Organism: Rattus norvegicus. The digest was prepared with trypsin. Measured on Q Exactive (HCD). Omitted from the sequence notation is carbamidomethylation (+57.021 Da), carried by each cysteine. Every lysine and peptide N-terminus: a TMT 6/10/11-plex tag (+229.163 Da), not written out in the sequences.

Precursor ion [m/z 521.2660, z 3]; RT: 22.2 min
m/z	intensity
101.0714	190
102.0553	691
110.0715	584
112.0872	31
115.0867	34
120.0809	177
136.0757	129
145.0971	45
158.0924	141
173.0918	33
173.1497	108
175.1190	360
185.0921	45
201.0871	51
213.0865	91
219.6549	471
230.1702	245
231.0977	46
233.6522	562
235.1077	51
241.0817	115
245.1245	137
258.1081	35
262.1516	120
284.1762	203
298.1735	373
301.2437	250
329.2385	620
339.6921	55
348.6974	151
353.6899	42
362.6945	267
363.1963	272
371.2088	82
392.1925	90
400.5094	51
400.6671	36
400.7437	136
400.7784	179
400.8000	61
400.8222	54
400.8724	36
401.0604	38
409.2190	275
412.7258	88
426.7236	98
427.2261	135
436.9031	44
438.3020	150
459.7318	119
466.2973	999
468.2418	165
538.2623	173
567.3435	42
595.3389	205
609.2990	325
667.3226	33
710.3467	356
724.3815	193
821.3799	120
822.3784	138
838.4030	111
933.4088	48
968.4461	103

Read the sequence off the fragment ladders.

The precursor, m/z 521.2660 with charge state 3+, has neutral mass 1560.776 Da.

Reading from the C-terminal end, the y series starts at water plus a proton (19.018):
y1 175.1190: +156.1012 = R
y2 262.1516: +87.0326 = S
y3 409.2190: +147.0674 = F
y4 538.2623: +129.0433 = E
y5 609.2990: +71.0367 = A
y6 710.3467: +101.0477 = T
y7 838.4030: +128.0563 = Q
MH+ exceeds the last y ion by 723.38, corresponding to a gap that this step does not resolve

b ladder as read from the N-terminus, with a proton (1.007) as the base:
b1 329.2385: +328.2312 = V with the terminal +229.16
b2 466.2973: +137.0588 = H
b3 595.3389: +129.0416 = E
b4 724.3815: +129.0426 = E

Result: VHEEQTAEFSR, 1560.774 Da (calculated).

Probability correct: 99%
Peak labels:
175.1190 → y1
262.1516 → y2
409.2190 → y3
538.2623 → y4
609.2990 → y5
710.3467 → y6
838.4030 → y7
329.2385 → b1
466.2973 → b2
233.6522 → b2++
595.3389 → b3
298.1735 → b3++
724.3815 → b4
362.6945 → b4++
426.7236 → b5++
158.0924 → y1-NH3
245.1245 → y2-NH3
392.1925 → y3-NH3
821.3799 → y7-NH3
353.6899 → b4-H2O++
468.2418 → b6-H2O++
301.2437 → a1
438.3020 → a2
567.3435 → a3
145.0971 → int. TA-CO
173.0918 → int. TA
201.0871 → int. AE
235.1077 → int. FS
258.1081 → int. EQ
101.0714 → immonium Q
102.0553 → immonium E
110.0715 → immonium H
112.0872 → immonium R-NH3
120.0809 → immonium F
230.1702 → whole tag